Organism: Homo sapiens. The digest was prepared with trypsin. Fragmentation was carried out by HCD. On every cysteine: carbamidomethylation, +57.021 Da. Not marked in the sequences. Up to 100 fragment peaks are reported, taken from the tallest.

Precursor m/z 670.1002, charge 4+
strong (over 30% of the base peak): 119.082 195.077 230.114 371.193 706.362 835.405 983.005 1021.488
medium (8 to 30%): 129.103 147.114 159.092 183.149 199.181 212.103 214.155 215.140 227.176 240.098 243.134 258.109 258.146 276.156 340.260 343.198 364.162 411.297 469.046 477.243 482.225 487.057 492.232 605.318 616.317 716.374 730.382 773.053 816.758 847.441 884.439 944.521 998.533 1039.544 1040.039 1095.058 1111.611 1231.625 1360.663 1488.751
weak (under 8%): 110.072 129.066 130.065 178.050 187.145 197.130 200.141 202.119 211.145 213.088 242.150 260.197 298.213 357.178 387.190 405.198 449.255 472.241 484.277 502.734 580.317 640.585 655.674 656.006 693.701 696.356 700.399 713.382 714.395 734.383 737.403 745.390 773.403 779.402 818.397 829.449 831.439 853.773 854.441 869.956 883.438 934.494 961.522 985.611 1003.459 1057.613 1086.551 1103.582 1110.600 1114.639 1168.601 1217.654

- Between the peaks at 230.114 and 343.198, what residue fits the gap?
  The distance between the peaks is 113.084, which fits the residue mass of leucine or isoleucine (L/I), 113.084.

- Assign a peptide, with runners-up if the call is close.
  TQLEQLPEHIKEPIWETLSEEK (near certain, 99%)

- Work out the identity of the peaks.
  230.114 -> b(2); 1021.488 -> y(8); 706.362 -> y(6); 983.005 -> y(16)^2; 371.193 -> internal QLE; 835.405 -> y(7); 492.232 -> y(4); 159.092 -> immonium W; 1231.625 -> y(10); 605.318 -> y(5); 215.140 -> internal TL; 816.758 -> y(20)^3; 183.149 -> internal LP-CO; 276.156 -> y(2); 243.134 -> internal LE; 258.146 -> y(2)-H2O; 1040.039 -> y(17)^2+i; 212.103 -> b(2)-H2O; 616.317 -> y(10)^2; 1095.058 -> y(18)-NH3^2; 343.198 -> b(3); 258.109 -> internal EQ; 129.103 -> y(1)-H2O; 147.114 -> y(1); 477.243 -> internal LPEH; 214.155 -> internal QL-CO; 240.098 -> internal EQ-H2O; 1039.544 -> y(17)^2; 1360.663 -> y(11); 364.162 -> internal PEH; 1488.751 -> y(12); 656.006 -> y(16)^3+i; 211.145 -> internal LP; 734.383 -> internal PEHIKE; 110.072 -> immonium H; 713.382 -> b(6); 484.277 -> internal LEQL; 197.130 -> internal TL-H2O; 1103.582 -> y(18)^2; 869.956 -> y(14)^2; 387.190 -> y(3)-H2O; 202.119 -> a(2); 213.088 -> b(2)-NH3; 696.356 -> b(6)-NH3; 655.674 -> y(16)^3; 472.241 -> b(4); 242.150 -> internal QL; 502.734 -> y(8)-NH3^2; 187.145 -> internal TL-CO; 405.198 -> y(3)

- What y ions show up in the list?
  y1, y2, y3, y4, y5, y6, y7, y8, y10, y11, y12, y14, y16, y17, y18 and y20.